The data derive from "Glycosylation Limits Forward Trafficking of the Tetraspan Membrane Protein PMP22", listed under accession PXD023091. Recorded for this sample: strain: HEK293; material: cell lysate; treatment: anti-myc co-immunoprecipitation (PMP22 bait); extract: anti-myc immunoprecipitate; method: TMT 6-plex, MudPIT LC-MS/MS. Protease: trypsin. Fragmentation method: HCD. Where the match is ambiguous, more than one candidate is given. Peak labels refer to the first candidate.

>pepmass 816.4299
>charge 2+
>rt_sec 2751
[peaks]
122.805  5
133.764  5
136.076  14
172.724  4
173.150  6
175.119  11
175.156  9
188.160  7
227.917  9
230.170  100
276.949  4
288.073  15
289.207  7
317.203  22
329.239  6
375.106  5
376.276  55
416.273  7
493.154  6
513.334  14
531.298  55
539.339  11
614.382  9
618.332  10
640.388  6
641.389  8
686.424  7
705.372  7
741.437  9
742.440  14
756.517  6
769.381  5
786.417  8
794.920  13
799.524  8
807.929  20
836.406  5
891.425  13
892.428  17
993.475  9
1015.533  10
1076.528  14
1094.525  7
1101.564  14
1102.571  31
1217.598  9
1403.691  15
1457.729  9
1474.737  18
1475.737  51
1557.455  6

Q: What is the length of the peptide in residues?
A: Residues: 11.

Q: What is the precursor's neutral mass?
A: 1630.845 Da, the result of (m/z minus 1.00728) times 2.

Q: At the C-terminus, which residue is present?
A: K, that is, lysine.

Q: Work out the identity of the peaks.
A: 136.076 is imm. Y, 230.170 is whole tag, 289.207 is a1, 317.203 is b1, 376.276 is y1, 416.273 is b2, 531.298 is b3, 539.339 is y2, 618.332 is b4, 640.388 is y3, 705.372 is b5, 741.437 is y4, 891.425 is b7, 1101.564 is y8

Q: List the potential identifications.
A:
  [TMT6plex]-SVDSSGETTYK[TMT6plex] (99%)

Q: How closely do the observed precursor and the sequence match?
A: Computed m/z 816.4301, giving -0.2 ppm error.

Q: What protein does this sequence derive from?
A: Phosphatidylinositol 4-phosphate 5-kinase type-1 alpha (PIP5K1A, Q99755), residues 68 to 78.